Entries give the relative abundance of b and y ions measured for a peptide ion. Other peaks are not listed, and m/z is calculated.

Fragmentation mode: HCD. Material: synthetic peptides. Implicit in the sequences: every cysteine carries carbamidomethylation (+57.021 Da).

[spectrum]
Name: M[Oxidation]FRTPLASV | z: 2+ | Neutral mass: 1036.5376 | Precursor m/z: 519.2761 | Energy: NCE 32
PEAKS
1) '118.086': 33 = y1
2) '205.118': 99 = y2
3) '276.155': 6 = y3
4) '276.634': 4 = b4++
5) '325.160': 20 = b5++
6) '381.702': 17 = b6++
7) '417.221': 10 = b7++
8) '451.212': 5 = b3
9) '460.737': 5 = b8++
10) '552.260': 17 = b4
11) '743.441': 5 = y7
12) '762.397': 69 = b6
13) '833.434': 100 = b7
14) '920.466': 24 = b8

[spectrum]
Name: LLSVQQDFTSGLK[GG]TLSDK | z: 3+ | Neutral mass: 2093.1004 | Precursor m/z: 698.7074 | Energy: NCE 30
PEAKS
1) '147.113': 14 = y1
2) '227.175': 100 = b2
3) '262.140': 16 = y2
4) '314.207': 34 = b3
5) '349.172': 52 = y3
6) '403.224': 5 = y6++
7) '459.766': 8 = y7++
8) '462.256': 26 = y4
9) '488.277': 12 = y8++
10) '531.793': 17 = y9++
11) '541.334': 4 = b5
12) '563.304': 61 = y5
13) '582.317': 12 = y10++
14) '655.851': 10 = y11++
15) '669.393': 2 = b6
16) '713.365': 10 = y12++
17) '766.409': 3 = b13++
18) '777.394': 19 = y13++
19) '784.420': 12 = b7
20) '805.441': 46 = y6
21) '841.423': 41 = y14++
22) '890.957': 17 = y15++
23) '918.525': 12 = y7
24) '931.488': 3 = b8
25) '934.473': 89 = y16++
26) '975.547': 41 = y8
27) '991.015': 11 = y17++
28) '1062.579': 57 = y9
29) '1163.627': 38 = y10
30) '1310.695': 17 = y11
31) '1425.722': 19 = y12
32) '1553.781': 12 = y13

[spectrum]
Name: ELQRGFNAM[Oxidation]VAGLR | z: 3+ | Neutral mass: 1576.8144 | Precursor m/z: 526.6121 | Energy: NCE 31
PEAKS
1) '175.119': 10 = y1
2) '208.634': 1 = y4++
3) '243.134': 4 = b2
4) '258.169': 1 = y5++
5) '288.203': 1 = y2
6) '331.686': 6 = y6++
7) '345.224': 33 = y3
8) '367.205': 6 = y7++
9) '416.262': 100 = y4
10) '423.217': 6 = b7++
11) '458.735': 15 = b8++
12) '515.330': 83 = y5
13) '527.294': 23 = b4
14) '532.253': 5 = b9++
15) '604.322': 6 = y11++
16) '662.365': 23 = y6
17) '668.351': 27 = y12++
18) '724.893': 4 = y13++
19) '731.383': 6 = b6
20) '733.403': 10 = y7
21) '845.426': 14 = b7
22) '847.445': 5 = y8
23) '916.464': 14 = b8
24) '1063.499': 6 = b9

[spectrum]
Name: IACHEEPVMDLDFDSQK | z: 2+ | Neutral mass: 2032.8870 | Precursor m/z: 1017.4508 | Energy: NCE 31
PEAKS
1) '147.113': 14 = y1
2) '185.128': 5 = b2
3) '275.171': 10 = y2
4) '345.159': 17 = b3
5) '362.203': 47 = y3
6) '468.716': 2 = b8++
7) '477.230': 22 = y4
8) '482.218': 29 = b4
9) '591.750': 8 = b10++
10) '611.261': 68 = b5
11) '624.299': 48 = y5
12) '648.292': 2 = b11++
13) '705.805': 3 = b12++
14) '739.326': 26 = y6
15) '740.303': 100 = b6
16) '836.853': 5 = b14++
17) '837.356': 7 = b7
18) '845.375': 23 = y14++
19) '852.410': 28 = y7
20) '925.390': 14 = y15++
21) '936.424': 22 = b8
22) '960.909': 7 = y16++
23) '967.437': 18 = y8
24) '1067.465': 12 = b9
25) '1098.477': 21 = y9
26) '1182.492': 18 = b10
27) '1197.546': 5 = y10
28) '1294.598': 83 = y11
29) '1295.576': 52 = b11
30) '1410.603': 16 = b12
31) '1423.641': 20 = y12
32) '1552.684': 17 = y13
33) '1557.671': 3 = b13
34) '1672.698': 8 = b14
35) '1689.742': 5 = y14
36) '1759.730': 3 = b15
37) '1887.789': 2 = b16

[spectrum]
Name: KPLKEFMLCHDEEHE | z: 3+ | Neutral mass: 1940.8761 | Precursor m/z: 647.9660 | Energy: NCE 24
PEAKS
1) '148.060': 75 = y1
2) '226.155': 17 = b2
3) '285.119': 17 = y2
4) '339.239': 8 = b3
5) '398.149': 22 = y6++
6) '414.162': 8 = y3
7) '478.164': 6 = y7++
8) '534.706': 8 = y8++
9) '543.205': 8 = y4
10) '642.833': 11 = b10++
11) '658.231': 14 = y5
12) '673.761': 17 = y10++
13) '700.347': 14 = b11++
14) '738.282': 8 = y11++
15) '764.868': 14 = b12++
16) '795.290': 25 = y6
17) '802.329': 19 = y12++
18) '829.389': 47 = b13++
19) '858.871': 36 = y13++
20) '907.398': 100 = y14++
21) '955.321': 14 = y7

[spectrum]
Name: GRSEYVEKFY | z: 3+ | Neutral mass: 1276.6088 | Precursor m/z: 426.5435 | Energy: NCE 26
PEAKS
1) '182.081': 18 = y1
2) '214.130': 4 = b2
3) '297.138': 4 = b5++
4) '301.162': 7 = b3
5) '329.150': 12 = y2
6) '343.181': 7 = y5++
7) '430.204': 61 = b4
8) '457.245': 14 = y3
9) '548.775': 6 = b9++
10) '586.287': 56 = y4
11) '593.268': 100 = b5
12) '685.356': 16 = y5
13) '692.336': 5 = b6

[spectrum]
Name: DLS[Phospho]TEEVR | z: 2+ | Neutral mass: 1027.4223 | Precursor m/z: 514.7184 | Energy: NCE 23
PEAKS
1) '175.119': 21 = y1
2) '229.118': 52 = b2
3) '274.187': 14 = y2
4) '396.117': 10 = b3
5) '400.663': 2 = y6++
6) '403.230': 16 = y3
7) '532.273': 27 = y4
8) '626.207': 2 = b5
9) '633.320': 31 = y5
10) '755.250': 3 = b6
11) '800.319': 100 = y6

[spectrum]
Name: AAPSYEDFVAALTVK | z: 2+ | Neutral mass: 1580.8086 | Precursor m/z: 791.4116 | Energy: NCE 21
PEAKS
1) '347.229': 2 = y3
2) '460.313': 1 = y4
3) '531.350': 1 = y5
4) '602.387': 2 = y6
5) '701.456': 1 = y7
6) '720.374': 100 = y13++
7) '755.893': 2 = y14++
8) '848.524': 1 = y8
9) '963.551': 2 = y9
10) '1092.594': 3 = y10
11) '1255.657': 2 = y11
12) '1342.689': 1 = y12
13) '1439.742': 1 = y13

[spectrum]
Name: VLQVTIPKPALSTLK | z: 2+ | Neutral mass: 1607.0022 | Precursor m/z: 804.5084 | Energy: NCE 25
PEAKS
1) '147.113': 4 = y1
2) '213.160': 6 = b2
3) '260.197': 3 = y2
4) '341.218': 29 = b3
5) '361.245': 1 = y3
6) '440.287': 10 = b4
7) '448.277': 2 = y4
8) '477.803': 2 = y9++
9) '541.334': 11 = b5
10) '584.869': 4 = y11++
11) '634.403': 9 = y12++
12) '654.419': 8 = b6
13) '698.432': 31 = y13++
14) '729.451': 9 = y7
15) '754.974': 9 = y14++
16) '857.545': 3 = y8
17) '954.598': 100 = y9
18) '1067.682': 15 = y10
19) '1168.730': 29 = y11
20) '1267.798': 10 = y12
21) '1348.820': 2 = b13
22) '1395.857': 3 = y13
23) '1461.904': 2 = b14

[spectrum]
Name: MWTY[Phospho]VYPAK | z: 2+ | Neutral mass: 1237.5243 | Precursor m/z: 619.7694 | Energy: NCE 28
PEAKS
1) '147.113': 8 = y1
2) '218.150': 4 = y2
3) '315.203': 52 = y3
4) '318.127': 24 = b2
5) '419.175': 4 = b3
6) '461.210': 5 = y7++
7) '478.266': 16 = y4
8) '554.249': 23 = y8++
9) '577.334': 8 = y5
10) '662.204': 2 = b4
11) '761.273': 3 = b5
12) '820.364': 20 = y6
13) '921.412': 100 = y7
14) '924.336': 2 = b6
15) '1092.426': 2 = b8
16) '1107.491': 20 = y8

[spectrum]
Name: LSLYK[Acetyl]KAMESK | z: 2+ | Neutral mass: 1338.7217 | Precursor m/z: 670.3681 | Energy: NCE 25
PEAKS
1) '147.113': 21 = y1
2) '201.123': 20 = b2
3) '234.145': 72 = y2
4) '314.207': 7 = b3
5) '363.187': 8 = y3
6) '477.271': 3 = b4
7) '494.228': 15 = y4
8) '513.768': 30 = y8++
9) '565.265': 26 = y5
10) '570.310': 100 = y9++
11) '613.826': 82 = y10++
12) '647.376': 14 = b5
13) '693.360': 36 = y6
14) '775.471': 3 = b6
15) '846.508': 16 = b7
16) '863.466': 39 = y7
17) '977.549': 13 = b8
18) '1026.529': 44 = y8
19) '1106.591': 49 = b9
20) '1139.613': 12 = y9
21) '1193.623': 10 = b10

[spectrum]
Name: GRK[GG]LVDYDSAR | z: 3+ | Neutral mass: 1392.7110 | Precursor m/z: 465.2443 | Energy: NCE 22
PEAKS
1) '175.119': 2 = y1
2) '214.130': 2 = b2
3) '246.156': 2 = y2
4) '285.180': 16 = b4++
5) '306.143': 10 = y5++
6) '333.188': 21 = y3
7) '334.714': 53 = b5++
8) '363.656': 5 = y6++
9) '392.227': 36 = b6++
10) '413.190': 5 = y7++
11) '448.215': 57 = y4
12) '456.268': 3 = b3
13) '473.759': 18 = b7++
14) '531.272': 9 = b8++
15) '569.352': 23 = b4
16) '611.278': 53 = y5
17) '668.420': 18 = b5
18) '668.852': 2 = y10++
19) '726.305': 100 = y6
20) '783.447': 15 = b6
21) '825.374': 16 = y7